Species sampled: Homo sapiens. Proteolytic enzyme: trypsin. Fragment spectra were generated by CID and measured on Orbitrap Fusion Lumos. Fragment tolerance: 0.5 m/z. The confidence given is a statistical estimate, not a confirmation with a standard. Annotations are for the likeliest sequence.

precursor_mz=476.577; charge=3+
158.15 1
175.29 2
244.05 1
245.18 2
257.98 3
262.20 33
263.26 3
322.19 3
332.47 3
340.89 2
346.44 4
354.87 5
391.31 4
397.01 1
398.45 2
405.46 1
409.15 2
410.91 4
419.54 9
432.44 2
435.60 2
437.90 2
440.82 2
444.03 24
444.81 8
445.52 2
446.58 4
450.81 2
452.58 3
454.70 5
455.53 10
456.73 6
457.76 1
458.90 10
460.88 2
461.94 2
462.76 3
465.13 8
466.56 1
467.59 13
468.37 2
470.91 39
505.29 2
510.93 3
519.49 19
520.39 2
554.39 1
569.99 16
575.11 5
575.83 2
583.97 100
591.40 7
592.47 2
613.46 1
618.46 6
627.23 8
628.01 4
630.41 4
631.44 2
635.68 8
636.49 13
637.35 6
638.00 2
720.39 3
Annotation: y1 = 175.29; y2 = 262.20; y3 = 391.31; y5 = 591.40; y6 = 720.39; b5 2+ = 419.54; b6 2+ = 454.70; b7 2+ = 519.49; b8 2+ = 583.97; precursor-H2O 3+ = 470.91; y5 M+1 = 592.47
Assignment: (tmt)-QRGHEAEESR
Conf.: very strong
PTMs: a TMT 6/10/11-plex tag on the N-terminus | Chemical formula: C54[13C]4H95N20[15N]O21 | Calculated mass: 1426.7116 Da | Bonds covered: 6 of 9 | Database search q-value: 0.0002 | Source protein: Oxysterol-binding protein 1 (OSBP, P22059) | Order not shown by the fragments: Q1-H4